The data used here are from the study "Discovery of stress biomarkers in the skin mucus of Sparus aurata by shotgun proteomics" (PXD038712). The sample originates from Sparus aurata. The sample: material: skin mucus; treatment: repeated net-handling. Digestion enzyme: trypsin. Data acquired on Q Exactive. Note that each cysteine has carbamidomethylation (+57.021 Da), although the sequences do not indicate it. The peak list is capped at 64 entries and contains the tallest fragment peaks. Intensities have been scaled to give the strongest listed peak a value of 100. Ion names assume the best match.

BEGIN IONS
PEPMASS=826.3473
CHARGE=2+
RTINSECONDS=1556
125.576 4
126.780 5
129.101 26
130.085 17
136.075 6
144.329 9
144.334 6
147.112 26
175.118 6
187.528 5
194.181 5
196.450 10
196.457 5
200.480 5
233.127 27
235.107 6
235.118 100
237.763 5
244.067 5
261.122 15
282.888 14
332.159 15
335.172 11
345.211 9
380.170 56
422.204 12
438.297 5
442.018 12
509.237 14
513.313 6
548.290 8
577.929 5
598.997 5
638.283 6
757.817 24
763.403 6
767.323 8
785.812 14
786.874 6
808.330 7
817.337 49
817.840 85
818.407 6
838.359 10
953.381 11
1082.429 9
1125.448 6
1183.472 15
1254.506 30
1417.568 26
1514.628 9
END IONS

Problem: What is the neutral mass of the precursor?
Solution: The m/z less the proton mass (1.00728), all multiplied by 2, is 1650.680 Da.

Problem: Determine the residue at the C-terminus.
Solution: Lysine, K.

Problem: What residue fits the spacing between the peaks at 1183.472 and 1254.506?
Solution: The gap is 71.034, which matches alanine (A), residue mass 71.037.

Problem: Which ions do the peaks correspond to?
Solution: y1 at 147.112, y3 at 335.172, y4 at 422.204, y5 at 509.237, y6 at 638.283, y7 at 767.323, y8 at 838.359, y9 at 953.381, y10 at 1082.429, y11 at 1183.472, y12 at 1254.506, y13 at 1417.568, y14 at 1514.628, y14^2+ at 757.817, b2 at 235.118, y1-18 at 129.101, y1-17 at 130.085, y2-17 at 261.122, b3-18 at 380.170, b10-18 at 1125.448, prec-18^2+ at 817.337, prec-17^2+ at 817.840, int YA at 235.107, int PYA at 332.159, imm(Y) at 136.075

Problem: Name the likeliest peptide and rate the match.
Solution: HPYATEDAEESSGMK, probability 0.99

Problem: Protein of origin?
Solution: Grainyhead-like transcription factor 1 (GRHL1, A0A671YQB3), residues 488 to 502.

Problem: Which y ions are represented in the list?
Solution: y1, y3, y4, y5, y6, y7, y8, y9, y10, y11, y12, y13 and y14.